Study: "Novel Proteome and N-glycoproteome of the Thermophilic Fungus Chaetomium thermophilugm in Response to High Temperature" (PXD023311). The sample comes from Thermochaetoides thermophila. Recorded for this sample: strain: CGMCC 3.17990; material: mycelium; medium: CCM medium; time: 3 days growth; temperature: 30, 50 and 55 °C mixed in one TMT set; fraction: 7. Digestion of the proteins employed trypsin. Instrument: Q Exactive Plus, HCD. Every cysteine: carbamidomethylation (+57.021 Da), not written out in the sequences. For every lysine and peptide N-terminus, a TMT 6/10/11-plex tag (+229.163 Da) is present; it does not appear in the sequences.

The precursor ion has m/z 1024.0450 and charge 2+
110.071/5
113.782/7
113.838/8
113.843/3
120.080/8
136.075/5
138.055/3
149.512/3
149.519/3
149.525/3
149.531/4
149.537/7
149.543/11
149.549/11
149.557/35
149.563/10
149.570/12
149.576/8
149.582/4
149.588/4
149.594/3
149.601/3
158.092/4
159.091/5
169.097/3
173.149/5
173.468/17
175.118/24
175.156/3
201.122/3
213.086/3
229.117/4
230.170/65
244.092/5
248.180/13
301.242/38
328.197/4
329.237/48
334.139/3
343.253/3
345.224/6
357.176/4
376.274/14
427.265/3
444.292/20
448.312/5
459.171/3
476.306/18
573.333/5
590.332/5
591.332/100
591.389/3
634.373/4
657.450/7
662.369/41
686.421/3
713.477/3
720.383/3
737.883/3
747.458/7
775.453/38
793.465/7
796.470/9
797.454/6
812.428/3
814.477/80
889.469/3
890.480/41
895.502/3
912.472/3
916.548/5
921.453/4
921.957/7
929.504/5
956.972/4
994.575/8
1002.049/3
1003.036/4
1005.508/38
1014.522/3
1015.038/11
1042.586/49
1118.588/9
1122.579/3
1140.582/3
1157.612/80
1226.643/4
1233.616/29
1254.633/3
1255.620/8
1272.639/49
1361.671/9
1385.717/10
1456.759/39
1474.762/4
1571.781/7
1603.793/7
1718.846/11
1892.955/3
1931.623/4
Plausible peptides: {"VFDALN(deam)DIDQLEVGIR": "99%"}
Monoisotopic mass: 2046.0836 Da; Precursor mass error: -4.0 ppm; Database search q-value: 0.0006; Source protein: Pyruvate carboxylase (CTHT_0073000, G0SHQ5); Observed mass: 2046.075 Da; Residues the ladder does not order: G14-I15
Peaks accounted for:
591.33 b3
1157.61 y10
814.48 y7
230.17 tag ion
1042.59 y9
1272.64 y11
329.24 b1
890.48 b6
662.37 b4
1456.76 y13
1005.51 b7
775.45 b5
301.24 a1
1233.62 b9
175.12 y1
444.29 y4
476.31 b2
1718.85 y15
1015.04 p-H2O 2+
1385.72 y12
1361.67 b10
1118.59 b8
796.47 y7-H2O
120.08 immonium F
1255.62 y11-NH3
1571.78 y14
1603.79 b12
747.46 a5
345.22 y3
797.45 y7-NH3
448.31 a2
929.50 y8
573.33 y5
244.09 DQ internal
1474.76 b11
229.12 LN(deam) internal
357.18 IDQ internal
328.20 y3-NH3
634.37 a4
158.09 y1-NH3
1254.63 y11-H2O
427.27 y4-NH3
1140.58 y10-NH3
334.14 FDA internal
459.17 N(deam)DID internal
201.12 LN(deam)-CO internal
912.47 y8-NH3
686.42 y6